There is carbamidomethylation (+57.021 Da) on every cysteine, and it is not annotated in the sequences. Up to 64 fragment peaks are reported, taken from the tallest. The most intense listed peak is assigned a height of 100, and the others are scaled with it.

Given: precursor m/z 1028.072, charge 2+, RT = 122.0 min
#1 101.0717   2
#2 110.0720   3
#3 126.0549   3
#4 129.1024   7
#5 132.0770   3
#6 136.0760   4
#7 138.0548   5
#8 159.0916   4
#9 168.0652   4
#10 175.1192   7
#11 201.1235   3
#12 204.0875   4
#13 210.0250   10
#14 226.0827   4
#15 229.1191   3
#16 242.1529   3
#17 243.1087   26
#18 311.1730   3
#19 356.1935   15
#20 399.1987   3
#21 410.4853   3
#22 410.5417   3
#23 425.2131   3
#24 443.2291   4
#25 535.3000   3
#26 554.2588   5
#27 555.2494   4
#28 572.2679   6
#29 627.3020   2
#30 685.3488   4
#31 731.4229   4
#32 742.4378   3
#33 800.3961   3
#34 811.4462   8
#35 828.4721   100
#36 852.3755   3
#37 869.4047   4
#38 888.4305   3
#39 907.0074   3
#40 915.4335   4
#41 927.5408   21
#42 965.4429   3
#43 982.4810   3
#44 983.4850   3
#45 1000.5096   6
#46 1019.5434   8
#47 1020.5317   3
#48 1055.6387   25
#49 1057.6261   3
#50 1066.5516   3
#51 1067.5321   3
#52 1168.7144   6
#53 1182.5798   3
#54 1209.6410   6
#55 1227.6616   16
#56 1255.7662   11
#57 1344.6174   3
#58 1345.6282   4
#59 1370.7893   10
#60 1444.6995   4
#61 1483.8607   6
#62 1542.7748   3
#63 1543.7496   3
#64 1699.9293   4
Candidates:
* NQLSELDSIKVPPVFAAAR [fairly confident, 90%]
Elemental formula: C92H151N25O28
Theoretical neutral mass: 2054.1160 Da
Intensity explained: 75%
Bond coverage: 13 of 18
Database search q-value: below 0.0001
Source protein: Tektin (DPMN_034403, A0A9D4M8L3)
Assigned peaks: 101.0717 Imm-Q, 175.1192 y1, 201.1235 int(LS), 226.0827 b2-NH3, 229.1191 int(LD), 243.1087 b2, 356.1935 b3, 425.2131 b4-H2O, 443.2291 b4, 535.3000 y5, 554.2588 b5-H2O, 555.2494 b5-NH3, 572.2679 b5, 685.3488 b6, 731.4229 y7, 742.4378 y14 2+, 811.4462 y8-NH3, 828.4721 y8, 869.4047 b8-H2O, 907.0074 y17 2+, 927.5408 y9, 982.4810 b9-H2O, 983.4850 b9-H2O 13C, 1000.5096 b9, 1019.5434 p-NH3 2+, 1055.6387 y10, 1168.7144 y11, 1209.6410 b11-H2O, 1227.6616 b11, 1255.7662 y12, 1370.7893 y13, 1483.8607 y14, 1699.9293 y16

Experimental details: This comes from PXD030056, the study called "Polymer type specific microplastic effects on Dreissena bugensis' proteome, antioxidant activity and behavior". Sample species: Dreissena rostriformis bugensis. Conditions of this sample: material: digestive gland. The peptides result from digestion with trypsin. Run on Q Exactive HF-X.